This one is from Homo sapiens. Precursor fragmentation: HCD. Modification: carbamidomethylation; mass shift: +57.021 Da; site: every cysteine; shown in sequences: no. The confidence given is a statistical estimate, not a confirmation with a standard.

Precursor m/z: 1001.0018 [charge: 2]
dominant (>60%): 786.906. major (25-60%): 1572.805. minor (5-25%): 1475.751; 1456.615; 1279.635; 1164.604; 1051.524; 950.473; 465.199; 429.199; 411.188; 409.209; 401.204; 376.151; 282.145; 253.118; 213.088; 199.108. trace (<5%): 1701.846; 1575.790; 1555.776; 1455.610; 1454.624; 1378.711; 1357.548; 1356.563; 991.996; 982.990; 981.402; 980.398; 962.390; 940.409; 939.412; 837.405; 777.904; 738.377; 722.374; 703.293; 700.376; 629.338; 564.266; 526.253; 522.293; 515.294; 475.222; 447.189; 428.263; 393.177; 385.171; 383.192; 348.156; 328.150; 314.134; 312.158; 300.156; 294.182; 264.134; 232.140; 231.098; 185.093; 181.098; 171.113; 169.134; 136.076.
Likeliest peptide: PTTEPPVN[+0.9840]LTYSANSPVGR, confident
Monoisotopic mass: 1999.9851 Da
Precursor error: +2.0 ppm
Bond coverage: 13 of 18
Source protein: Pancreatic adenocarcinoma up-regulated factor (ZG16B, Q96DA0)
Observed mass: 1999.989 Da
Order taken from the database: P1-T2, L9-T10, Y11-S12, P16-V17, G18-R19
Peaks accounted for: y_2 at 232.140, y_4 at 428.263, y_5 at 515.294, y_6 at 629.338, y_7 at 700.376, y_11 at 1164.604, y_12 at 1279.635, y_13 at 1378.711, y_14 at 1475.751, y_14++ at 738.377, y_15 at 1572.805, y_15++ at 786.906, y_16 at 1701.846, b_2 at 199.108, b_3 at 300.156, b_4 at 429.199, b_5 at 526.253, b_7 at 722.374, b_8 at 837.405, b_10 at 1051.524, y_15-NH3 at 1555.776, y_15-H2O++ at 777.904, b_2-H2O at 181.098, b_3-H2O at 282.145, b_4-H2O at 411.188, a_2 at 171.113, a_4 at 401.204, precursor-H2O++ at 991.996, int SP at 185.093, int TE-H2O at 213.088, int TE at 231.098, int PPV at 294.182, int PVN[+0.9840] at 312.158, int TEP at 328.150, int PPVN[+0.9840] at 409.209, int PPVN[+0.9840]L at 522.293, imm. Y at 136.076